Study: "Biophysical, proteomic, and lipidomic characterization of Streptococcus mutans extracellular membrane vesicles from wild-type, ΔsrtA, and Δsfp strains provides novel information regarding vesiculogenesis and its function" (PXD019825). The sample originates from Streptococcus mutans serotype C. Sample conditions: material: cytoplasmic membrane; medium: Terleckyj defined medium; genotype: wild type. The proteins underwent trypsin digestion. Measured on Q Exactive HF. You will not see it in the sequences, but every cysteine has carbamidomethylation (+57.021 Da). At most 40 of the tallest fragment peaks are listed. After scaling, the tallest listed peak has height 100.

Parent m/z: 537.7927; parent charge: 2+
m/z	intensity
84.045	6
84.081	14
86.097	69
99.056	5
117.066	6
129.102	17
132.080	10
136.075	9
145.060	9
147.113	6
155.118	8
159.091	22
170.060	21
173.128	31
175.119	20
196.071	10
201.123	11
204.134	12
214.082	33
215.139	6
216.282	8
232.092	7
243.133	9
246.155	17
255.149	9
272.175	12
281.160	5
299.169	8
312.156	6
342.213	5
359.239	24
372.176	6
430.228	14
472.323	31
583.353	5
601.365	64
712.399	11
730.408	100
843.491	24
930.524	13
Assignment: GSSLEEILAR
Estimated confidence: 99%
PTMs: none | Monoisotopic mass: 1073.5717 Da | Mass error: -0.8 ppm | Matched intensity: 72% | Backbone bonds with an ion: 8 of 9 | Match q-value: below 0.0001 | Precursor neutral mass: 1073.571 Da | Order not fixed by the main ion series: G1-S2
Ions assigned: 175.12 y1, 246.16 y2, 359.24 y3, 472.32 y4, 601.37 y5, 730.41 y6, 843.49 y7, 930.52 y8, 145.06 b2, 232.09 b3, 342.21 y3-NH3, 583.35 y5-H2O, 712.40 y6-H2O, 214.08 b3-H2O, 117.07 a2, 173.13 internal SL-CO, 201.12 internal SL, 215.14 internal LE-CO, 243.13 internal LE, 372.18 internal LEE, 84.05 immonium E-H2O, 86.10 immonium L/I